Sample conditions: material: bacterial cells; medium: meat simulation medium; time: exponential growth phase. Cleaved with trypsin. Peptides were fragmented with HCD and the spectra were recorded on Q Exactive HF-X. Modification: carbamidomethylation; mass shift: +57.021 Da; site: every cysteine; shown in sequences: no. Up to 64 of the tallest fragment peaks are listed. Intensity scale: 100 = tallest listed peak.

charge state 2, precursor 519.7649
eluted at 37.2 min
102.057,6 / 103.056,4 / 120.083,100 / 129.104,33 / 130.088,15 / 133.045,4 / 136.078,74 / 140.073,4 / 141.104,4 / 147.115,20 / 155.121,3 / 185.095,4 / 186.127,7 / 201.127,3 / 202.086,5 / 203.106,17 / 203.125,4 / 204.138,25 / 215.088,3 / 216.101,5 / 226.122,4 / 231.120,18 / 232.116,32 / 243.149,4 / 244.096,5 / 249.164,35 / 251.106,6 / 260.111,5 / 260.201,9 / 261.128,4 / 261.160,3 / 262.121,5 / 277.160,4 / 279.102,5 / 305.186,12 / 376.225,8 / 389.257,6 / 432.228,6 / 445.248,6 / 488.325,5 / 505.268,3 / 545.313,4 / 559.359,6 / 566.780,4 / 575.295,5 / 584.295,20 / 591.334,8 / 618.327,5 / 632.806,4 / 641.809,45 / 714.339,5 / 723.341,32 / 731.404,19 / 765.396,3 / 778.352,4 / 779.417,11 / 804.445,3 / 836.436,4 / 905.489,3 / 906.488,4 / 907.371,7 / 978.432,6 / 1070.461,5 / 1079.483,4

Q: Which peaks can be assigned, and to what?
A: 147.115 y1 +K, 261.160 y2 +N, 432.228 y4 +GN, 545.313 y5 +I, 779.417 y7 +SF, 260.111 b2 +CV, 129.104 y1-H2O, 130.088 y1-NH3, 243.149 y2-H2O, 133.045 a1, 232.116 a2, 120.083 Imm-F

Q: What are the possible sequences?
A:
1. CVSFIGNNK	99%

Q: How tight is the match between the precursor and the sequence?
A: The error is +18.1 ppm, given a calculated m/z of 519.7555.